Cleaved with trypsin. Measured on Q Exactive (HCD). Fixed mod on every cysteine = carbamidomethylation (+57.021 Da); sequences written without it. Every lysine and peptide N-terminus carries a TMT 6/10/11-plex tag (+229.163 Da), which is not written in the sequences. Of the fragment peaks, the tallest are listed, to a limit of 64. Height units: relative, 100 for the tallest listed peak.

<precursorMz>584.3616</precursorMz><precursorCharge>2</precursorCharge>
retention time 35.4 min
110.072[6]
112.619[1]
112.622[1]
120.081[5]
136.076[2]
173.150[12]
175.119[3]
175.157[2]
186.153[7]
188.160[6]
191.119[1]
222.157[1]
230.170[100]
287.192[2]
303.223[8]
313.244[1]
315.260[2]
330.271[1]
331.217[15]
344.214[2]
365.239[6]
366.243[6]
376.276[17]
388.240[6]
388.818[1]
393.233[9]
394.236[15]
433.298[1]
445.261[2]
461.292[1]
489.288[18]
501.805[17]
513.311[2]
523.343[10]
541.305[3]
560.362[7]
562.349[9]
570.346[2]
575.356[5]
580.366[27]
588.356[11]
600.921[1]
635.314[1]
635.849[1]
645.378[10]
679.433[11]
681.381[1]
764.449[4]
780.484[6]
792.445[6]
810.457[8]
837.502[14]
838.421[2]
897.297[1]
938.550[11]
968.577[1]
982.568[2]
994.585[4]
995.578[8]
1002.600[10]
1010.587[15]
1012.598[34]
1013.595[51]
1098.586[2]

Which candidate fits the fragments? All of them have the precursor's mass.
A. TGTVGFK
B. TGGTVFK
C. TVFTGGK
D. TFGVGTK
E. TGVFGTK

TGTVGFK, choice A.

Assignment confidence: near certain
Ion assignments:
* 120.081 = immonium F
* 230.170 = intact tag
* 303.223 = a1
* 331.217 = b1
* 376.276 = y1
* 388.240 = b2
* 461.292 = a3
* 489.288 = b3
* 523.343 = y2
* 560.362 = a4
* 570.346 = b4-H2O
* 575.356 = prec-H2O++
* 580.366 = y3
* 588.356 = b4
* 645.378 = b5
* 679.433 = y4
* 764.449 = a6
* 780.484 = y5
* 792.445 = b6
* 837.502 = y6